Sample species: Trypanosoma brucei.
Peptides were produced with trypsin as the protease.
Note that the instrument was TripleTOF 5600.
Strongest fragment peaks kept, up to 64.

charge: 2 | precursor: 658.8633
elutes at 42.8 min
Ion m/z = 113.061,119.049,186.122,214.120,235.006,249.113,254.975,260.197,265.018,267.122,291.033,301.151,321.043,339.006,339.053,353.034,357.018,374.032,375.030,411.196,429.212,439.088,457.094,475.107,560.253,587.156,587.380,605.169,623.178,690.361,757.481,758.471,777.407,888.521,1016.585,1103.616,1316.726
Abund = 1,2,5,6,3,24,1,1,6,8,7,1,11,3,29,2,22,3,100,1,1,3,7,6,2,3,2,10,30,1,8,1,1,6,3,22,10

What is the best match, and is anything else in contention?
{"NVSQMGIDLVIK": "almost certain, 99%"}

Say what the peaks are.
{"260.197": "y_2", "587.380": "y_5", "757.481": "y_7", "888.521": "y_8", "1016.585": "y_9", "1103.616": "y_10", "214.120": "b_2", "301.151": "b_3", "429.212": "b_4", "560.253": "b_5", "411.196": "b_4-H2O", "186.122": "a_2", "1316.726": "precursor", "758.471": "y_7 iso1"}